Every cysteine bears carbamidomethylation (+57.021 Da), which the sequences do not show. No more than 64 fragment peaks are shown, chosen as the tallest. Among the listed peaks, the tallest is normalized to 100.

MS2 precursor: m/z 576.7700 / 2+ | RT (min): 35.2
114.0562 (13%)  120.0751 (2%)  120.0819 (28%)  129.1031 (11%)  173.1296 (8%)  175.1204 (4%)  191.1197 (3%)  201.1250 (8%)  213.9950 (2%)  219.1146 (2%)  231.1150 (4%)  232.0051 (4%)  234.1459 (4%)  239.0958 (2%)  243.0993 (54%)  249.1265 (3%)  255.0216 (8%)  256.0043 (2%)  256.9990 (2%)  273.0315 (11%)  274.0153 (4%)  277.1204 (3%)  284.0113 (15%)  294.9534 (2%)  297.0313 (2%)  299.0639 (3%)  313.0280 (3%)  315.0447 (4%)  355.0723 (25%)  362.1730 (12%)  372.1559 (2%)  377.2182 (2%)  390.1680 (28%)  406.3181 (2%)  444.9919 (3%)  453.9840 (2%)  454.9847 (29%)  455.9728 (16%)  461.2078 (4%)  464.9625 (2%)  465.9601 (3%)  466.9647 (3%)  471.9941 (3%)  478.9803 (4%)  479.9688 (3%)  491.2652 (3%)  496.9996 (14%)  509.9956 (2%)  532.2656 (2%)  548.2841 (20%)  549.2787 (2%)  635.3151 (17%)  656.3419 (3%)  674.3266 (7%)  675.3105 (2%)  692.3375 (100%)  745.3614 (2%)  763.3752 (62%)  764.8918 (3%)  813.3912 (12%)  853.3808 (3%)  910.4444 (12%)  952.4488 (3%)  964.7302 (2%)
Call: (+42.01)-AEFAGSGNTTR
Posterior probability: 0.99
Modifications: acetylation on the N-terminus
Formula: C47H73N15O19
Monoisotopic mass: 1151.5207 Da
Precursor mass error: +4.1 ppm
Backbone bonds with an ion: 9 of 10
Source protein: EEIG family member 2 (EEIG2, Q5T8I3)
Location: 105-115
Neutral mass: 1151.525 Da
Order not fixed by the main ion series: none
What each peak is: 114.0562 b1 | 120.0819 immonium F | 175.1204 y1 | 191.1197 internal-FA-CO | 219.1146 internal-FA | 243.0993 b2 | 249.1265 internal-EF-CO | 277.1204 internal-EF | 362.1730 a3 | 372.1559 b3-H2O | 377.2182 y3 | 390.1680 b3 | 461.2078 b4 | 491.2652 y4 | 548.2841 y5 | 635.3151 y6 | 674.3266 y7-H2O | 675.3105 y7-NH3 | 692.3375 y7 | 745.3614 y8-H2O | 763.3752 y8 | 910.4444 y9

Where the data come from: The analysed material came from Homo sapiens. The peptide ions were fragmented by HCD.